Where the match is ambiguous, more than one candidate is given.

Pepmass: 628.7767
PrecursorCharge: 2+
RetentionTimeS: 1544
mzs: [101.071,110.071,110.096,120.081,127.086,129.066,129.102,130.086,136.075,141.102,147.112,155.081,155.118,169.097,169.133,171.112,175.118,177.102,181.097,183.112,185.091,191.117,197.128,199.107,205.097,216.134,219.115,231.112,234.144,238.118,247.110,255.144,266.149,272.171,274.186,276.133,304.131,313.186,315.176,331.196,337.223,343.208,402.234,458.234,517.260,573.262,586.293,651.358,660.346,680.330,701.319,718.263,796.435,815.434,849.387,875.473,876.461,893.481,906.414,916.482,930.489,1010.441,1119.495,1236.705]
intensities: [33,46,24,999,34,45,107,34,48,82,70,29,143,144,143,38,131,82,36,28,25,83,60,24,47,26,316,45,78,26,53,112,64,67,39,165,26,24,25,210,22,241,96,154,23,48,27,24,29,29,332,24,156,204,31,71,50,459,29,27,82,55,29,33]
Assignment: M[+15.9949]VGSADYDAPSK
ID confidence: 0.99
Close rivals: -
PTMs: oxidation on M1
Calculated mass: 1255.5391 Da
Error: -0.2 ppm
Intensity explained: 23%
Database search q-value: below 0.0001
Order taken from the database: M1-V2, S4-D6
Fragment assignments:
147.112	y1
234.144	y2
331.196	y3
402.234	y4
517.260	y5
680.330	y6
1010.441	y10
247.110	b2
304.131	b3
129.102	y1-H2O
130.086	y1-NH3
216.134	y2-H2O
313.186	y3-H2O
183.112	b2-CH4SO
219.115	a2
276.133	a3
136.075	immonium Y

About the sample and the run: The sample comes from Schistosoma mansoni. Recorded for this sample: material: male head; time: adult, 45 days after mouse infection; sex: male. Peptides were produced with trypsin as the protease.